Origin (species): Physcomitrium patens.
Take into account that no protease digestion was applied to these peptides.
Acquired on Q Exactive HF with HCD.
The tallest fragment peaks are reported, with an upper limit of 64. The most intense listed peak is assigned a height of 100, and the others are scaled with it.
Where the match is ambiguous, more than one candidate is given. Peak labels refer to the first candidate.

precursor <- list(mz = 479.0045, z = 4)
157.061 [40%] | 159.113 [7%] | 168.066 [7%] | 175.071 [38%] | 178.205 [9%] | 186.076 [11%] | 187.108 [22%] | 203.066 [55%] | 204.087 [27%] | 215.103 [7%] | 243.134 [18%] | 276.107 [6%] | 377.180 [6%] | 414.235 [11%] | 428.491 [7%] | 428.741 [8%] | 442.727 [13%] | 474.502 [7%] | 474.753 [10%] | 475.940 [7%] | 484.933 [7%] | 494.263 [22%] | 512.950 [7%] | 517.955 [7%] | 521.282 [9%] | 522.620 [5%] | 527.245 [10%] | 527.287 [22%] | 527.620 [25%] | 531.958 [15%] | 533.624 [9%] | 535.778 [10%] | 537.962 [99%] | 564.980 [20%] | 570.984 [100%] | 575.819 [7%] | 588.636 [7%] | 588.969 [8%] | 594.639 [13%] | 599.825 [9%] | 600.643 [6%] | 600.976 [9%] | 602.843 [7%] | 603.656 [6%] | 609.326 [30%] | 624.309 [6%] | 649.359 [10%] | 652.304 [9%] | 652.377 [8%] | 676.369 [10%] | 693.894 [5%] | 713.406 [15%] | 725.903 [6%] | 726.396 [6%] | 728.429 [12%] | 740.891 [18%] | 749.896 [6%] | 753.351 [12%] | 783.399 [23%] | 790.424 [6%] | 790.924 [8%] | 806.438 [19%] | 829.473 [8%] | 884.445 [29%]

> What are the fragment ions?
int. SV-CO (159.113), a2 (175.071), int. SV (187.108), b2 (203.066), int. DV (215.103), y2-H2O (243.134), int. VGEK (414.235), y16^4 (428.491), y16^4 M+1 (428.741), y8^2 (442.727), precursor-H2O^4 (474.502), precursor-NH3^4 (474.753), y13^3 (475.940), y4 (527.245), y10^2 (535.778), y15^3 (537.962), y16^3 (570.984), b17^3 (594.639), y11^2 (599.825), y17^3 (609.326), y12^2 (649.359), y13^2 (713.406), y7 (783.399), y15^2 (806.438), y8 (884.445)

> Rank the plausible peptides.
SDVGEKVKSVTGAKHEEL
Match probability: 0.99
Alternative assignments: nothing close